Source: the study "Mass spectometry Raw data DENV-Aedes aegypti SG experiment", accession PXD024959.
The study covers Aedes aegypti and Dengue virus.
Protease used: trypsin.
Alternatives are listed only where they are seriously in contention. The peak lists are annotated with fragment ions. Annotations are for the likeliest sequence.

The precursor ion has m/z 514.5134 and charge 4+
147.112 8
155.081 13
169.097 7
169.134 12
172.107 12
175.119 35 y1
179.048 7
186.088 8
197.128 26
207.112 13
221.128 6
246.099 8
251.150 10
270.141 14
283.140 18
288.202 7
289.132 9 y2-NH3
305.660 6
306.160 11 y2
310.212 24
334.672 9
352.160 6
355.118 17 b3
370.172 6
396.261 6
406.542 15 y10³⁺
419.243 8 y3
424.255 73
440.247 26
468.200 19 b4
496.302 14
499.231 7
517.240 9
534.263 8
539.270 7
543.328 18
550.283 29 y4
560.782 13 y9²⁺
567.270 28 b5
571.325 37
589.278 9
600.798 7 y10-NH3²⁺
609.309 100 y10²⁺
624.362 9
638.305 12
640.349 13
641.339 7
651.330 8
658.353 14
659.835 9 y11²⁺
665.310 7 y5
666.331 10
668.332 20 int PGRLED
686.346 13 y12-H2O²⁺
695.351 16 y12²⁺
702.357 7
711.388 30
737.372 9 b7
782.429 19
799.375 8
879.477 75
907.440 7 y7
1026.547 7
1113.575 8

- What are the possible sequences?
  GC[+57.0215]HLVVATPGRLEDMIMR (confidence 99%)

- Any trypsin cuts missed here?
  1 altogether: after R11.

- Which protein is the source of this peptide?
  RNA helicase (5564860, A0A1S4F806, Aedes aegypti), residues 425 to 442 (not unique: other genes encoding it, 1).

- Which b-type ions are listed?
  b3, b4, b5 and b7.